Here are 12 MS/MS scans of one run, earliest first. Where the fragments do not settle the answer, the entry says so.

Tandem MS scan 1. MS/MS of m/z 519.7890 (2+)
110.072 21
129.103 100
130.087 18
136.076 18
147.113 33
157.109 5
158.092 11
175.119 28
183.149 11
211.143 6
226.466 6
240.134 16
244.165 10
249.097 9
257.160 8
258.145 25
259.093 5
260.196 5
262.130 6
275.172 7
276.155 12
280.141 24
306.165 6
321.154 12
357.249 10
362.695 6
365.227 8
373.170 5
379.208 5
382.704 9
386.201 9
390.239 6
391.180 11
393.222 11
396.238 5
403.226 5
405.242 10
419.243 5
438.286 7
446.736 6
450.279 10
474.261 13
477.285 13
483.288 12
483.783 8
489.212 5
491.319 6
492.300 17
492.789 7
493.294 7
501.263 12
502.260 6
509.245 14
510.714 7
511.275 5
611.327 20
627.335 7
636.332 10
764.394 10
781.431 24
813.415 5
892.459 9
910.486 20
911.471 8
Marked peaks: 110.072 [immonium H] | 129.103 [y1-H2O] | 130.087 [y1-NH3] | 147.113 [y1] | 240.134 [b2-H2O] | 257.160 [y2-H2O] | 258.145 [b2] | 275.172 [y2] | 306.165 [y5^2] | 379.208 [GIHA internal] | 382.704 [b7^2] | 386.201 [y3-NH3] | 403.226 [y3] | 446.736 [b8^2] | 474.261 [y4] | 511.275 [precursor-NH3^2] | 611.327 [y5] | 764.394 [b7] | 781.431 [y7] | 892.459 [b8] | 910.486 [y8]
Rank 1: KEGIHAQQK - almost certain

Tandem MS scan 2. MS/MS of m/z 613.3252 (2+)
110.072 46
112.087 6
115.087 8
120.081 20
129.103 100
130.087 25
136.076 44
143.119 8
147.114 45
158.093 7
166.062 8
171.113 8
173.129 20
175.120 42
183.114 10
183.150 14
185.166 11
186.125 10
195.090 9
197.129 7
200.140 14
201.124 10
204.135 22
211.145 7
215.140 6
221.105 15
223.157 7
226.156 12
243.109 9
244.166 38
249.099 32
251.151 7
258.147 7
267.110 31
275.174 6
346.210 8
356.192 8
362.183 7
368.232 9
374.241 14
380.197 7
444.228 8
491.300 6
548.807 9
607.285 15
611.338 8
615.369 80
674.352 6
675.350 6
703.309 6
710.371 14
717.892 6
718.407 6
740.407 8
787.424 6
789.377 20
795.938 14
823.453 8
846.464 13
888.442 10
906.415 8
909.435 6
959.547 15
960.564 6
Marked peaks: no ion series assigned
Rank 1: not identified

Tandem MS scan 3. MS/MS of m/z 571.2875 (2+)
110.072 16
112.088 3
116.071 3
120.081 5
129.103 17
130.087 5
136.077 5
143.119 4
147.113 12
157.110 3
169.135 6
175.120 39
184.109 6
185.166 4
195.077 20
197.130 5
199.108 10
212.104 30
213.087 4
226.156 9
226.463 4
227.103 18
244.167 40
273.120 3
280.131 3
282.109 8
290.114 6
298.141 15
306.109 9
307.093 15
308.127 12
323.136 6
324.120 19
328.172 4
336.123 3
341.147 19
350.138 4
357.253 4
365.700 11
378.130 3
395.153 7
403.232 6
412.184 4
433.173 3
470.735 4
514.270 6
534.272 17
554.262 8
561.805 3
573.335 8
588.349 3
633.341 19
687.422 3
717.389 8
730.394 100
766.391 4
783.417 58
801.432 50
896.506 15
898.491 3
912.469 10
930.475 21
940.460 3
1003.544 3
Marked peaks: no ion series assigned
Rank 1: unassigned

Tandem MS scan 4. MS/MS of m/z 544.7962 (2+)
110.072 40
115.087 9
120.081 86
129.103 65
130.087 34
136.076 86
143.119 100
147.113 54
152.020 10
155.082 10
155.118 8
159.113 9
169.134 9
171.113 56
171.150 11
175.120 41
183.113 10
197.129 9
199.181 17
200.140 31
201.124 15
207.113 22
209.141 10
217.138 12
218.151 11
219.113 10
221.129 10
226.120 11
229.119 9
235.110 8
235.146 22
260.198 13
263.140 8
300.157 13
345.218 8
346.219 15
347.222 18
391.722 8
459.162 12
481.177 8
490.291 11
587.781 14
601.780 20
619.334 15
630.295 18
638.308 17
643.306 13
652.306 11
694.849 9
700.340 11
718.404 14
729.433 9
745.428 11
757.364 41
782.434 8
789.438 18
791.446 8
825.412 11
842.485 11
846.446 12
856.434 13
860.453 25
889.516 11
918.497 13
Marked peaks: 129.103 [y1-H2O] | 130.087 [y1-NH3] | 143.119 [a2] | 147.113 [y1] | 171.113 [b2] | 260.198 [y2] | 300.157 [b3] | 490.291 [y4] | 619.334 [y5] | 718.404 [y6] | 789.438 [y7]
Rank 1: GLEAVQ(deam)TEIK - almost certain

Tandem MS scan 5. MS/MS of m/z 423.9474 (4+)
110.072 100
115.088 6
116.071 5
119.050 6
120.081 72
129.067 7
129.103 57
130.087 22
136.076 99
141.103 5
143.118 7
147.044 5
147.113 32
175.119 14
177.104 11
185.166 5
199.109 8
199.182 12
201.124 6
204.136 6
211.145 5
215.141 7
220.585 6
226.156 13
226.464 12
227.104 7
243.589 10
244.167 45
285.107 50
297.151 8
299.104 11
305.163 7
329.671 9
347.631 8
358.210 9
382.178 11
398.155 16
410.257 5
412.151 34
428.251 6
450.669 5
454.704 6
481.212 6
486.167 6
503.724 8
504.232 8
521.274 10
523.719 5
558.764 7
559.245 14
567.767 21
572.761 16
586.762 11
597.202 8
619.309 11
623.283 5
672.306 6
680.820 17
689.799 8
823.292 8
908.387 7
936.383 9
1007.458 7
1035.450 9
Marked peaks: 110.072 [immonium H] | 120.081 [immonium F] | 129.067 [b2] | 129.103 [y1-H2O] | 130.087 [y1-NH3] | 136.076 [immonium Y] | 147.113 [y1] | 199.109 [PE-CO internal] | 226.156 [y2-H2O] | 227.104 [PE internal] | 244.167 [y2] | 329.671 [y5^2] | 358.210 [y3] | 521.274 [y4] | 586.762 [b11^2] | 597.202 [b6] | 623.283 [y10-H2O^2] | 672.306 [y11-NH3^2] | 680.820 [y11^2] | 823.292 [b8] | 908.387 [a9] | 936.383 [b9] | 1007.458 [a10] | 1035.450 [b10]
Rank 1: AGGFPEPEIVHYNPK with a calcium ion in place of two protons (+37.947 Da); the site is not settled - about even; else AGGFPEPELVHYNPK plus a calcium ion in place of two protons (+37.947 Da), site not determined - about even

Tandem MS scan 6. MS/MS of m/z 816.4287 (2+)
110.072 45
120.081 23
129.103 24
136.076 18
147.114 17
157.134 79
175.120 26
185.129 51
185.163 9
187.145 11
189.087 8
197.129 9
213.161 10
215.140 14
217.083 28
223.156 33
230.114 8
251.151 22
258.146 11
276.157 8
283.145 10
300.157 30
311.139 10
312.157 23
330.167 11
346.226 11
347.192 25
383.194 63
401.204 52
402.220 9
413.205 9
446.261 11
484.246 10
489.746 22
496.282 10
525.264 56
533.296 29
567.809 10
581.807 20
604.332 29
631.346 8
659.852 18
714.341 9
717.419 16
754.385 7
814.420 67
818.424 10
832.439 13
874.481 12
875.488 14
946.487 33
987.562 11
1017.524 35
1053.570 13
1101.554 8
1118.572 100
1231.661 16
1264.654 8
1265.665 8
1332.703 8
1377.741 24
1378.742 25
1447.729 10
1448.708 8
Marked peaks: 129.103 [y1-H2O] | 147.114 [y1] | 157.134 [a2] | 185.129 [b2] | 187.145 [TI-CO internal] | 189.087 [DT-CO internal] | 197.129 [TI-H2O internal] | 215.140 [TI internal] | 217.083 [DT internal] | 258.146 [y2-H2O] | 276.157 [y2] | 300.157 [b3] | 330.167 [y3-NH3] | 347.192 [y3] | 383.194 [b4-H2O] | 401.204 [b4] | 446.261 [y4] | 496.282 [b5-H2O] | 533.296 [y5] | 604.332 [y6] | 717.419 [y7] | 832.439 [y8] | 946.487 [y9] | 1017.524 [y10] | 1101.554 [y11-NH3] | 1118.572 [y11] | 1231.661 [y12] | 1332.703 [y13] | 1447.729 [y14]
Rank 1: AIDTITANDIASVAEK - more likely than not

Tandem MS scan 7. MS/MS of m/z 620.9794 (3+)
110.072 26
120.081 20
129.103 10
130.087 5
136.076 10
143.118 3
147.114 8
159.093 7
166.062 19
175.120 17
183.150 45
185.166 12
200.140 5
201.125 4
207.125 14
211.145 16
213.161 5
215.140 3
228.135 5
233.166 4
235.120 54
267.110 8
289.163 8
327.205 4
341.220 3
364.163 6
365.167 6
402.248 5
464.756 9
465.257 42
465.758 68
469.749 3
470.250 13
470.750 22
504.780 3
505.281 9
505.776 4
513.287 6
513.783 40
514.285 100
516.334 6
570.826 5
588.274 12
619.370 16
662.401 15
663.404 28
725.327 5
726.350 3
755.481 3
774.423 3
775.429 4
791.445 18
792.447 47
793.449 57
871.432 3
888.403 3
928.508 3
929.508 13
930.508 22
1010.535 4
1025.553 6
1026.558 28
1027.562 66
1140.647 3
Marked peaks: 110.072 [immonium H] | 136.076 [immonium Y] | 175.120 [y1] | 185.166 [a2] | 213.161 [b2] | 289.163 [y3] | 327.205 [b3] | 341.220 [NLL internal] | 588.274 [y6] | 725.327 [y7] | 793.449 [b7-NH3] | 888.403 [y8]
Rank 1: LVNLLEQYYHPSN(deam)GGR - about even

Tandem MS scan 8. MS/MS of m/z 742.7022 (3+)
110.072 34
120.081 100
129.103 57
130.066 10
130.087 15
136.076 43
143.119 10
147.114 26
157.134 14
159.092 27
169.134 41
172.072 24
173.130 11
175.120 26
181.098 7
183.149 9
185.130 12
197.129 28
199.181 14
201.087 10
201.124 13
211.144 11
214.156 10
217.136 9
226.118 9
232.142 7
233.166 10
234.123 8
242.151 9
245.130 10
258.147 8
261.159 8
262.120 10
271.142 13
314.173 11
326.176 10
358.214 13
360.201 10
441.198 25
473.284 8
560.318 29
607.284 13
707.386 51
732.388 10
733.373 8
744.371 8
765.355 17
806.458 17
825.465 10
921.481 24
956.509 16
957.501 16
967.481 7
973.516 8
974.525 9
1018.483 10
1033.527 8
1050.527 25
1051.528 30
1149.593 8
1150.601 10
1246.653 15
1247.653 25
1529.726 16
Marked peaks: 129.103 [y1-H2O] | 130.087 [y1-NH3] | 136.076 [immonium Y] | 147.114 [y1] | 172.072 [b2] | 258.147 [y2-NH3] | 271.142 [b3] | 765.355 [y13^2] | 967.481 [y8] | 1018.483 [b10] | 1529.726 [y13]
Rank 1: NGVEALIPSDLQGLTEYEQK, carrying a sodium ion in place of a proton (+21.982 Da) at an undetermined site - about even

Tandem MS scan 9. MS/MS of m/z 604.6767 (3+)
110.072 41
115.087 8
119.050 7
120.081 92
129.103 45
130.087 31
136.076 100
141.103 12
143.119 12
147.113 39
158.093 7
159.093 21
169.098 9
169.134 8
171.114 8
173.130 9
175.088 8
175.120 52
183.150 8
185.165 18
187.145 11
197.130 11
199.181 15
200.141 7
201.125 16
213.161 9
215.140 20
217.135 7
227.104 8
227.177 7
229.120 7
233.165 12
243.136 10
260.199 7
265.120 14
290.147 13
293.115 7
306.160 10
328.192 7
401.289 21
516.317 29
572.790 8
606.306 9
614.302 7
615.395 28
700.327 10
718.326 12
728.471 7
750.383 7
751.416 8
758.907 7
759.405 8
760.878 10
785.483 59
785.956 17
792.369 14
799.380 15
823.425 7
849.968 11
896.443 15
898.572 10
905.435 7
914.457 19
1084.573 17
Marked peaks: 158.093 [y1-NH3] | 175.120 [y1] | 215.140 [a2] | 243.136 [b2] | 401.289 [y3] | 516.317 [y4] | 615.395 [y5] | 700.327 [b6] | 728.471 [y6] | 785.483 [y7] | 849.968 [y15^2] | 896.443 [b8-H2O] | 898.572 [y8] | 914.457 [b8] | 1084.573 [b10]
Rank 1: LEGERDITLGLVDLLR - more likely than not

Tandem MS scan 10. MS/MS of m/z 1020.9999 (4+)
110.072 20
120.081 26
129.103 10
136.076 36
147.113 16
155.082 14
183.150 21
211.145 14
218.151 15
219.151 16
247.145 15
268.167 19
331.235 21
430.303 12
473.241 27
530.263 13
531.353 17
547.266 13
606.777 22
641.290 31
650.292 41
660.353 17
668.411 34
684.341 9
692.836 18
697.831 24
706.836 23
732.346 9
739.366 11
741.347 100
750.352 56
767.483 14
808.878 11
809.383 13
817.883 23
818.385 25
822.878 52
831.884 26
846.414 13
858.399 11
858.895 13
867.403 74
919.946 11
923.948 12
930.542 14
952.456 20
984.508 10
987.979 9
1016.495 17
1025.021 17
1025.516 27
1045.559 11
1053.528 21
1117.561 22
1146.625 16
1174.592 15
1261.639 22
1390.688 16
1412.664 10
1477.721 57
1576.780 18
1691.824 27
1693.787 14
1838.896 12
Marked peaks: 110.072 [immonium H] | 120.081 [immonium F] | 129.103 [y1-H2O] | 136.076 [immonium Y] | 147.113 [y1] | 155.082 [GP internal] | 183.150 [PL-CO internal] | 211.145 [PL internal] | 218.151 [y2] | 219.151 [a2] | 247.145 [b2] | 268.167 [GPL internal] | 331.235 [y3] | 430.303 [y4] | 473.241 [PLFD internal] | 531.353 [y5] | 547.266 [b4] | 606.777 [b10^2] | 641.290 [b11-H2O^2] | 650.292 [b11^2] | 660.353 [b5] | 668.411 [y6] | 697.831 [b12-H2O^2] | 706.836 [b12^2] | 739.366 [y13^2] | 741.347 [b13-H2O^2] | 750.352 [b13^2] | 767.483 [y7] | 822.878 [b14-H2O^2] | 831.884 [b14^2] | 846.414 [b7] | 858.399 [b15-H2O^2] | 858.895 [b15-NH3^2] | 867.403 [b15^2] | 919.946 [y16^2] | 923.948 [b16^2] | 930.542 [y8] | 952.456 [b17^2] | 987.979 [b18^2] | 1016.495 [b19^2] | 1025.021 [y18^2] | 1025.516 [y18^2 13C] | 1045.559 [y9] | 1053.528 [y19^2] | 1117.561 [y21^2] | 1146.625 [y10] | 1261.639 [y11] | 1390.688 [y12] | 1412.664 [b12] | 1477.721 [y13] | 1576.780 [y14] | 1691.824 [y15] | 1838.896 [y16]
Rank 1: VFYHLGEHNDSLSYALGAGPLFDVSEDTDYVHTVLAK as its M+1 isotope - almost certain

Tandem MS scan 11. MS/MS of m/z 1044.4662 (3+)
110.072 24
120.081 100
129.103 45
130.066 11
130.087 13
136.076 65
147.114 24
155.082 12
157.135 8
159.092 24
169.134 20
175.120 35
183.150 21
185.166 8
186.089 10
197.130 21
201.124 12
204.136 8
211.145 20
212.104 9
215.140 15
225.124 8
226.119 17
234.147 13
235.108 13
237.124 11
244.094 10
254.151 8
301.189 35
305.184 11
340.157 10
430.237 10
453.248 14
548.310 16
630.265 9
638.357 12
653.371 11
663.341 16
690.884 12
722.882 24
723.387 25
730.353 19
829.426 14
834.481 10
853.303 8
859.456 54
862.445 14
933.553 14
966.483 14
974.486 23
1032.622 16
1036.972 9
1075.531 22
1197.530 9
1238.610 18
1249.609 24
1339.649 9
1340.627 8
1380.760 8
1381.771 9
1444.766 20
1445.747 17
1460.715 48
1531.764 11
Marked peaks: 120.081 [immonium F] | 129.103 [y1-H2O] | 130.087 [y1-NH3] | 136.076 [immonium Y] | 147.114 [y1] | 234.147 [y2] | 244.094 [b3] | 305.184 [y3] | 430.237 [y9^2] | 548.310 [y6] | 663.341 [y7] | 859.456 [y9] | 974.486 [y10] | 1075.531 [y11] | 1197.530 [b11] | 1238.610 [y12] | 1339.649 [y13]
Rank 1: AGDKYGN(deam)YVLDFADDFTYTDPVDGSVASK - more likely than not; else AGDKYGNYVLDFADDFTYTDPVDGSVASK as its M+1 isotope - less likely

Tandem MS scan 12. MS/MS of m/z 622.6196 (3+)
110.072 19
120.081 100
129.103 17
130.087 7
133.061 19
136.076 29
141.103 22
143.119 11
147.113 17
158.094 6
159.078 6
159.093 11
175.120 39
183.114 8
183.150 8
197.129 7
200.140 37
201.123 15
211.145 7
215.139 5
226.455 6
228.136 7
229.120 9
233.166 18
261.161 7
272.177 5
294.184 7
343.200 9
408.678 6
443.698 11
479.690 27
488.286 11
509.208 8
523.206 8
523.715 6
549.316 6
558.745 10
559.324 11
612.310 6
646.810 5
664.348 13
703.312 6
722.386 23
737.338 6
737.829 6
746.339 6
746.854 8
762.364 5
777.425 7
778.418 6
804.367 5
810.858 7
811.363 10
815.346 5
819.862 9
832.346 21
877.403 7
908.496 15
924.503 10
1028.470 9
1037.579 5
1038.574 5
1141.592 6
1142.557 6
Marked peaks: 120.081 [immonium F] | 136.076 [immonium Y] | 158.094 [y1-NH3] | 175.120 [y1] | 200.140 [a2] | 228.136 [b2] | 488.286 [y4] | 559.324 [y5] | 722.386 [y6] | 737.829 [y13-NH3^2] | 746.339 [y13^2] | 810.858 [y14-H2O^2] | 811.363 [y14-NH3^2] | 819.862 [y14^2] | 908.496 [y8]
Rank 1: NLFDAMLDSVYAALER, carrying a calcium ion in place of two protons (+37.947 Da) at an undetermined site - about even

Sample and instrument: Cleaved with trypsin. Fragmentation method: HCD.